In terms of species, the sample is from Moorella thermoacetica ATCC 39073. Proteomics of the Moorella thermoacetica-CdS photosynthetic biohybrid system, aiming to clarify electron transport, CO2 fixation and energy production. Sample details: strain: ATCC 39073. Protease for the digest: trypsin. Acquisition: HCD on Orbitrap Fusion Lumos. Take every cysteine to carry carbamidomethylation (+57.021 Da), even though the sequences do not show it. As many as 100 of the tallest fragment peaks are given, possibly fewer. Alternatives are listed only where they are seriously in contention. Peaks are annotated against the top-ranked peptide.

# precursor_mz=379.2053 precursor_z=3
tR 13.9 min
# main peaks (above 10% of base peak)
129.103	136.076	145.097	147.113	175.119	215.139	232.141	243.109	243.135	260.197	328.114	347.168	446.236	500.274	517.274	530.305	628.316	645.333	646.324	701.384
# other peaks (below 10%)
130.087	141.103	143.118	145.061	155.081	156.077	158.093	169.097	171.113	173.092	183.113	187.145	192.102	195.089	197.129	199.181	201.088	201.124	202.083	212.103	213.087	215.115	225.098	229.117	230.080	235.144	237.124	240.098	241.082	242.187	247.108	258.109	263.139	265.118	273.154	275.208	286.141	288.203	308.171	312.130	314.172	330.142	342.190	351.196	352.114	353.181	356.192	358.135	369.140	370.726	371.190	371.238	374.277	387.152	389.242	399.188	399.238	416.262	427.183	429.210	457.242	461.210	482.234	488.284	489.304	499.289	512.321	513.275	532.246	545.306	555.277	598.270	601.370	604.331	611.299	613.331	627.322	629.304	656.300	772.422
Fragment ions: {"y(1)+ +K": 147.113, "y(2)+ +K": 275.208, "y(3)+ +V": 374.277, "y(4)+ +D": 489.304, "y(5)+ +D": 604.331, "y(6)+ +P": 701.384, "y(6)++": 351.196, "y(7)+ +A": 772.422, "b(2)+ +VY": 263.139, "y(1)-H2O+": 129.103, "y(1)-NH3+": 130.087, "y(6)-H2O++": 342.190, "a(2)+": 235.144, "Imm-Y": 136.076}
Call: VYTAPDDVKK (90%)
Formula: C51H82N12O17
Precursor error: +1.7 ppm
Matched intensity: 13%
Cleavages seen: 8 of 9
Residues the ladder does not order: V1-Y2
Looks chimeric with: IEAVDGR (2+), giving y(1)+ 175.119, y(2)+ 232.141, b(2)+ 243.135, b(3)+ 314.172, y(3)+ 347.168, y(4)+ 446.236, y(5)+ 517.274